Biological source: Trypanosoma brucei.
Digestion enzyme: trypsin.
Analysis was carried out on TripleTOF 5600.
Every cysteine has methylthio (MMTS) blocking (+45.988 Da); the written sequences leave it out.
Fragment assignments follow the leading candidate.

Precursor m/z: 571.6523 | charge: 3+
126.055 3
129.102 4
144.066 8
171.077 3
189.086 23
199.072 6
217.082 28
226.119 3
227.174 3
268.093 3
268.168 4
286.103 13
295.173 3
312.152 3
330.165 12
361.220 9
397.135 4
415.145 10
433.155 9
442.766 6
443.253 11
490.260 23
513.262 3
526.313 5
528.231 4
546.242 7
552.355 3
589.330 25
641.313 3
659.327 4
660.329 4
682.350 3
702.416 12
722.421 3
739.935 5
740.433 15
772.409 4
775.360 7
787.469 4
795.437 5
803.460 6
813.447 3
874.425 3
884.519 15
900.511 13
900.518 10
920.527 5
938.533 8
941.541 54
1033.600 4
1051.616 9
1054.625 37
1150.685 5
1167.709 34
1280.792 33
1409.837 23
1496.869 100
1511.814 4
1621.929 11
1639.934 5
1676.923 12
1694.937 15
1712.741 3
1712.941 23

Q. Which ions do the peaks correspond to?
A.
787.469: y7+
884.519: y8+ +P
442.766: y8++
941.541: y9+ +G
1054.625: y10+ +L
1167.709: y11+ +I
1280.792: y12+ +I
1409.837: y13+ +E
1496.869: y14+ +S
217.082: b2+ +DT
433.155: b4+ +SE
546.242: b5+ +I
659.327: b6+ +I
772.409: b7+ +L
129.102: y1-H2O+
1150.685: y11-NH3+
739.935: y14-H2O++
199.072: b2-H2O+
286.103: b3-H2O+
415.145: b4-H2O+
528.231: b5-H2O+
641.313: b6-H2O+
189.086: a2+
1712.941: precursor+
227.174: internal II
268.168: internal LGP
330.165: internal SEI
443.253: internal SEII

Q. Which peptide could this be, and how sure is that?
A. DTSEIILGPSKPSQIK, probability 0.99

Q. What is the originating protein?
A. Flagellum targeting protein kharon1 (Tb10.6k15.1500, Q38A80), residues 79 to 94.

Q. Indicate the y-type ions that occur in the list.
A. y7, y8, y9, y10, y11, y12, y13 and y14.

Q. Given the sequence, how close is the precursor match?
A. The m/z should be 571.6525 in theory, so the error is -0.3 ppm.

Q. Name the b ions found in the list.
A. b2, b4, b5, b6 and b7.